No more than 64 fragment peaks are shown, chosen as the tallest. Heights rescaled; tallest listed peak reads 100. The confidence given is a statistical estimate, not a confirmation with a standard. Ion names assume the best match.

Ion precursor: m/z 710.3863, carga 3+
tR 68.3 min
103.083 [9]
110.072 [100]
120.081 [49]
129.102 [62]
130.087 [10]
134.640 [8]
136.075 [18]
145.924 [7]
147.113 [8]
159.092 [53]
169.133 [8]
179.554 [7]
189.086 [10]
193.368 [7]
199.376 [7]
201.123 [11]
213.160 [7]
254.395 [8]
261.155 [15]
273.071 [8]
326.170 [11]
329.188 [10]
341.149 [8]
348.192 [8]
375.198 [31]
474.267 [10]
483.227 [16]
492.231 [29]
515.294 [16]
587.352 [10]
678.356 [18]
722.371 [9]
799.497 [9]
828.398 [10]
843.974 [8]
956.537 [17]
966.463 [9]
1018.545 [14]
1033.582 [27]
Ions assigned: 110.07 (imm H), 129.10 (y1-H2O), 120.08 (imm F), 375.20 (y3), 492.23 (b8++), 136.08 (imm Y), 483.23 (b8-H2O++), 261.16 (y2), 474.27 (y4), 130.09 (y1-NH3), 587.35 (y5), 722.37 (b12++), 799.50 (y7), 147.11 (y1), 273.07 (b2), 348.19 (int(LYA)), 213.16 (int(LV))
Ranking: {"[+42.0106]-DDFKGLQHLYALVLVNNK": "fair"}

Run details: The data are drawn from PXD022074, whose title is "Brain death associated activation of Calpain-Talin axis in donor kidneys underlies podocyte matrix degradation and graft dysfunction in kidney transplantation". The material is from Homo sapiens. Recorded for this sample: run type: fraction series; material: kidney cortex biopsy, pooled; fraction: gel slice 06. For digestion, trypsin was used. Acquired on Q Exactive HF.